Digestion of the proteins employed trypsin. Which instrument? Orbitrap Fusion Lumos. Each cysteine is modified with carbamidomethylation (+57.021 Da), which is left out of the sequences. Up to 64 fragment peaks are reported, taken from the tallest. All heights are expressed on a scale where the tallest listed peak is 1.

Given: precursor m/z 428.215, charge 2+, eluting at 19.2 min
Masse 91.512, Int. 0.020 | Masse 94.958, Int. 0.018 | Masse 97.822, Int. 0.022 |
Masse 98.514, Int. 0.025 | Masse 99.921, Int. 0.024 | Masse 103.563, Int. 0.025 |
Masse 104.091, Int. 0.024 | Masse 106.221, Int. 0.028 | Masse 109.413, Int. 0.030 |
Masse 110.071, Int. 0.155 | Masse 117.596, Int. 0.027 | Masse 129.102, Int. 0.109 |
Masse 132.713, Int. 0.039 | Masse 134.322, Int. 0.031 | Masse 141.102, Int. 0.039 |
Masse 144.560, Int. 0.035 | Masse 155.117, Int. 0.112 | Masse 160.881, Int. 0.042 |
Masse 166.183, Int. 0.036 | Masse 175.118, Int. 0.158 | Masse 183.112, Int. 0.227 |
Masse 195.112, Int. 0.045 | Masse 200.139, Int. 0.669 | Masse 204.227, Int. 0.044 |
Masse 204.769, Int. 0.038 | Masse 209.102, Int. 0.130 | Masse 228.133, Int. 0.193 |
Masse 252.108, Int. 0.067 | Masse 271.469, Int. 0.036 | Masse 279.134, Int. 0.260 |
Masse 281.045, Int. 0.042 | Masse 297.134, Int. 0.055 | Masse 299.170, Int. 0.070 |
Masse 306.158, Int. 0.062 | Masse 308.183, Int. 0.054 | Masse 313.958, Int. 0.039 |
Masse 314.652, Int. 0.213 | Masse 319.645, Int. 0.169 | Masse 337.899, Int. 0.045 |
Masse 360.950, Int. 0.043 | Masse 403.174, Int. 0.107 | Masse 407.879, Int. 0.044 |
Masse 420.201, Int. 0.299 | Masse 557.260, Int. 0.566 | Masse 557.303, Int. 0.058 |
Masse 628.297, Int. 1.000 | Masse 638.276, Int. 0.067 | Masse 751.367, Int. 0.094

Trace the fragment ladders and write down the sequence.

For the precursor at m/z 428.215 in charge state 2+, the neutral mass is 854.415 Da.

Beginning at water plus a proton (19.018), read the y ions from the C-terminus:
y1 175.118: +156.100 = R
y2 306.158: +131.040 = M
y3 420.201: +114.043 = N
y4 557.260: +137.059 = H
y5 628.297: +71.037 = A
The whole peptide (MH+) lies 227.13 above the last y ion, matching perhaps A + R, or L/I + N, or Q + V (order unknown)

b series | from N-terminus | start H+ (1.007):
b2 228.133: +227.126 = perhaps A + R, or L/I + N, or Q + V (order unknown)
b3 299.170: +71.037 = A

Together the steps give <227.126>AHNMR, with each open stretch written as its mass.

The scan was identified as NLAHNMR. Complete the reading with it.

- NL: calculated 227.127, observed 227.126
Calculated mass 854.418 Da; observed 854.415 Da.

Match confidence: 0.99
Labelled peaks: 175.118: y1, 306.158: y2, 420.201: y3, 557.260: y4, 279.134: y4 2+, 628.297: y5, 314.652: y5 2+, 228.133: b2, 299.170: b3, 403.174: y3-NH3, 200.139: a2, 209.102: int(AH), 252.108: int(HN), 110.071: immonium H